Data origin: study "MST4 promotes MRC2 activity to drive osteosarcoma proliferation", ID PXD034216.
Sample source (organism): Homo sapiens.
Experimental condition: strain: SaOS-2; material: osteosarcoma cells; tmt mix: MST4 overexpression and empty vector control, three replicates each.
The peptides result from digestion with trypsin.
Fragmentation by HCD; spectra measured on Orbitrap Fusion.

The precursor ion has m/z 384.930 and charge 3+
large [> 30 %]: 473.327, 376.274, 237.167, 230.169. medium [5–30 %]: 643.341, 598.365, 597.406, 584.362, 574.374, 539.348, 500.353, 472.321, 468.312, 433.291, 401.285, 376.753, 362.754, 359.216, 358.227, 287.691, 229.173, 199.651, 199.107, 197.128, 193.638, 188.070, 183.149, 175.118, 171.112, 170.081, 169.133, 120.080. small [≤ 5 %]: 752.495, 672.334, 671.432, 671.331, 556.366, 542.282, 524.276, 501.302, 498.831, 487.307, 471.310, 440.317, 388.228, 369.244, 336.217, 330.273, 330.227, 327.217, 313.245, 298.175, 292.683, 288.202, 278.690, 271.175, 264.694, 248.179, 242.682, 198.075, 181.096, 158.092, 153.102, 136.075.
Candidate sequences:
- [+229.1629]-RVAPVLIR	99%
Mods: a TMT 6/10/11-plex tag on the N-terminus | Intensity explained: 26% | Backbone bonds with an ion: 6 of 7 | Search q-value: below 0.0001 | Order not shown by the fragments: V2-A3
What each peak is:
158.092 y1-NH3+
175.118 y1+
193.638 b1++
230.169 tag ion
271.175 y2-NH3+
278.690 b3++
288.202 y2+
327.217 b4++
376.753 b5++
401.285 y3+
433.291 b6++
468.312 b2-NH3+
500.353 y4+
539.348 b3-NH3+
597.406 y5+
752.495 b5+